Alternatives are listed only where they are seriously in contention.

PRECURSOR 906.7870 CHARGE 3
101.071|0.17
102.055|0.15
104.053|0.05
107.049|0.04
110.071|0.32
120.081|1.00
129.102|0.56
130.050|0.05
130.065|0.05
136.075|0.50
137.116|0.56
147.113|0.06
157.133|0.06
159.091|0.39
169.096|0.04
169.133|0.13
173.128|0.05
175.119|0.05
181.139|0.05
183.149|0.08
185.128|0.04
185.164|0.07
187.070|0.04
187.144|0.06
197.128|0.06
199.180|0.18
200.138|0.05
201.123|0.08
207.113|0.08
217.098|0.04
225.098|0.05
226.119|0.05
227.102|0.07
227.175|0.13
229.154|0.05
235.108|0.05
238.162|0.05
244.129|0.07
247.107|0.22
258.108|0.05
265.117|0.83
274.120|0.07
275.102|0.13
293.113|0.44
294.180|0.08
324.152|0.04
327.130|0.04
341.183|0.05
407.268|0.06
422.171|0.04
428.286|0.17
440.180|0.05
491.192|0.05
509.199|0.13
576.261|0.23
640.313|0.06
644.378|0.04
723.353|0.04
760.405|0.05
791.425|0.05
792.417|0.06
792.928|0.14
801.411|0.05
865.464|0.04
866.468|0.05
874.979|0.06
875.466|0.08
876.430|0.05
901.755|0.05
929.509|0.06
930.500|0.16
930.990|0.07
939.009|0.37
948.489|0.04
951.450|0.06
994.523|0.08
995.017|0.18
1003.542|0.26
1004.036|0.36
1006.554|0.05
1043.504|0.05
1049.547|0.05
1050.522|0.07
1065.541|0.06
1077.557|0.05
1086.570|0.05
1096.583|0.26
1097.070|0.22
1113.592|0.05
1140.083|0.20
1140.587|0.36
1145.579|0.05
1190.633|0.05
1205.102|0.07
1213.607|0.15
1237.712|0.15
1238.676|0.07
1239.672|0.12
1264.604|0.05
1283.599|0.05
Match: EYFSWEGAFQHVGKAFNQGKIFK (90%)
Modifications: none
Elemental formula: C130H180N32O33
Monoisotopic mass: 2717.3391 Da
Error: +0.0 ppm
Explained intensity: 63%
Backbone bonds with an ion: 10 of 22
Source protein: Elongation factor 1-gamma (EEF1G, P26641)
Location: 415-437
Organism: Homo sapiens
Observed mass: 2717.339 Da
Stretches of unproven order: E1-Y2, G7-A8, F9-V12, G13-K20
Ion assignments:
120.08 immonium F
265.12 a2
129.10 y1-H2O
136.08 immonium Y
293.11 b2
159.09 immonium W
939.01 y17++
1140.59 y20++ isotope
1004.04 y18++ isotope
110.07 immonium H
1096.58 y19++
1003.54 y18++
1140.08 y20++
995.02 y18-NH3++
101.07 immonium Q
930.50 y17-NH3++
102.06 a1
1213.61 y21++
1237.71 y11
792.93 y14-NH3++
509.20 b4-H2O
275.10 b2-H2O
207.11 int FS-CO
294.18 y2
994.52 y18-H2O++
1205.10 y21-NH3++
274.12 int SW
874.98 y15++
147.11 y1
407.27 y3
258.11 int EGA
235.11 int FS
866.47 y15-NH3++
440.18 b3
200.14 int KA
187.07 int EG
422.17 b3-H2O
217.10 int FS-H2O

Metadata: The sample originates from Homo sapiens. Protease used: trypsin. Which fragmentation method? HCD.